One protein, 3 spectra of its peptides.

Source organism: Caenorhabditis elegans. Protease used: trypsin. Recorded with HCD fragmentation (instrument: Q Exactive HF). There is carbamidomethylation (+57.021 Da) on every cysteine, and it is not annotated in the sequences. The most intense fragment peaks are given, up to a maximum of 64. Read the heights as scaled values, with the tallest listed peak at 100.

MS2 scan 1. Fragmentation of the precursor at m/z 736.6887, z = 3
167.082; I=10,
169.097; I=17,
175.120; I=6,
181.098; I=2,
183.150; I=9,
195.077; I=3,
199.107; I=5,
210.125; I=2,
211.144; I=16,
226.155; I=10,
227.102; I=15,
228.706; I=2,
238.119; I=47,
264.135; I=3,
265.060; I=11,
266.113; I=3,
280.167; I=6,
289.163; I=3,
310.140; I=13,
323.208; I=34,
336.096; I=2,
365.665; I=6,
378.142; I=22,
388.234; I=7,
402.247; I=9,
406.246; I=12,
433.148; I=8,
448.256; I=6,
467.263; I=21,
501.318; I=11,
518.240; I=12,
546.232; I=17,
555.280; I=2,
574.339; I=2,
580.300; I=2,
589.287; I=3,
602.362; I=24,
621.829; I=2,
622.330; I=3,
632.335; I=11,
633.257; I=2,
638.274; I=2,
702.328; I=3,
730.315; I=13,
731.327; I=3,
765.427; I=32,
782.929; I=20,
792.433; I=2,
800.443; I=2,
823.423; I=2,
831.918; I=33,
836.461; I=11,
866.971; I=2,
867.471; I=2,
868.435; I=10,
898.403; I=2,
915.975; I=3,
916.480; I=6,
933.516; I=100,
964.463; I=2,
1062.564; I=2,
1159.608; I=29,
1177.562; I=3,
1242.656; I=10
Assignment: LPS[Phospho]PAPPKT[Phospho]PEPAYTVLNR
Estimated probability: 0.99
Ions assigned:
  169.097 internal PA
  175.120 y1
  183.150 a2
  199.107 internal PE-CO
  211.144 b2
  226.155 internal PK
  227.102 internal PE
  265.060 internal PS[Phospho]
  280.167 b3-H3PO4
  289.163 y2
  323.208 internal PPK
  336.096 internal S[Phospho]PA
  378.142 b3
  402.247 y3
  433.148 internal PS[Phospho]PA
  448.256 b5-H3PO4
  467.263 y8^2
  501.318 y4
  518.240 a5
  546.232 b5
  580.300 y10^2
  589.287 b11-H3PO4^2
  602.362 y5
  621.829 y11-H3PO4^2
  622.330 y11-H3PO4^2 iso1
  638.274 b11^2
  730.315 internal PPKT[Phospho]PE
  765.427 y6
  782.929 y14-H3PO4^2
  831.918 y14^2
  836.461 y7
  866.971 y16-H3PO4^2
  867.471 y16-H3PO4^2 iso1
  868.435 b8
  915.975 y16^2
  916.480 y8-NH3
  933.516 y8
  1062.564 y9
  1159.608 y10
  1177.562 b11-H3PO4
  1242.656 y11-H3PO4

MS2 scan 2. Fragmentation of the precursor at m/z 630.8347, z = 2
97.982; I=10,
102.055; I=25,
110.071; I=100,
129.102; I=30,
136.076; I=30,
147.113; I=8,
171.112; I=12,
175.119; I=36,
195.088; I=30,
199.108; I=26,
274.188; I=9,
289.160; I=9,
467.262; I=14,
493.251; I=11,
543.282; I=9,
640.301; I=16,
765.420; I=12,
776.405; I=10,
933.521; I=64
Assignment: TPEPAYTVLNR
Estimated probability: 0.99
Ions assigned:
  102.055 imm(E)
  136.076 imm(Y)
  171.112 a2
  175.119 y1
  199.108 b2
  289.160 y2
  467.262 y8^2
  765.420 y6
  933.521 y8

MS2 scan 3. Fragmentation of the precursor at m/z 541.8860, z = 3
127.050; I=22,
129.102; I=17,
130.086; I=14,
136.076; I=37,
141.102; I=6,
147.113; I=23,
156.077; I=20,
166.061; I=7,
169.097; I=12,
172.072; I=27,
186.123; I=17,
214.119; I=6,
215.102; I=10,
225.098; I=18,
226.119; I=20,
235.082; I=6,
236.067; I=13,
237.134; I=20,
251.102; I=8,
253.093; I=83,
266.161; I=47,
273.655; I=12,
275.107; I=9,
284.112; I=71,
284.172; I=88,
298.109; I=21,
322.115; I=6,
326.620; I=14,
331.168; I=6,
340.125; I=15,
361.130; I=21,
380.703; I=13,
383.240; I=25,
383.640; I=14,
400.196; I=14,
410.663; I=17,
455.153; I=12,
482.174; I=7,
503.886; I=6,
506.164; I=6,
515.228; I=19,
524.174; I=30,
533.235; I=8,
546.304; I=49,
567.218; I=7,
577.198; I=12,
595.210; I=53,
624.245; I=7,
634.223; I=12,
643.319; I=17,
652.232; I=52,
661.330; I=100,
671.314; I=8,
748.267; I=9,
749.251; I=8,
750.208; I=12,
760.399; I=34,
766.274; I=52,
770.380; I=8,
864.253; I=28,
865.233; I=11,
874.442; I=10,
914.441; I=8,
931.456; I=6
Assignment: DHSDS[Phospho]AGNVDYVHK
Estimated probability: 0.98
Ions assigned:
  127.050 b2^2
  129.102 y1-H2O
  130.086 y1-NH3
  136.076 imm(Y)
  147.113 y1
  172.072 internal GN
  186.123 internal NV-CO
  214.119 internal NV
  215.102 internal VD
  225.098 a2
  235.082 b2-H2O
  237.134 internal VH
  253.093 b2
  266.161 y2-H2O
  273.655 y4^2
  284.172 y2
  298.109 b6-H3PO4^2
  322.115 b3-H2O
  326.620 b7-H3PO4^2
  331.168 y5^2
  340.125 b3
  380.703 y6^2
  383.240 y3
  383.640 b8-H3PO4^2
  400.196 internal YVH
  455.153 b4
  515.228 internal DYVH
  524.174 b5-H3PO4
  546.304 y4
  595.210 b6-H3PO4
  643.319 y5-H2O
  652.232 b7-H3PO4
  661.330 y5
  750.208 b7
  760.399 y6
  766.274 b8-H3PO4
  864.253 b8
  874.442 y7
  914.441 y8-NH3
  931.456 y8

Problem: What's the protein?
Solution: Intermediate Filament Organize (ifo-1, Q20330).

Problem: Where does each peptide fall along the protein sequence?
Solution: LPSPAPPKTPEPAYTVLNR (407-425), TPEPAYTVLNR (415-425), DHSDSAGNVDYVHK (830-843).

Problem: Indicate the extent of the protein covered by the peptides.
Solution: 3% (33 of 1292 residues).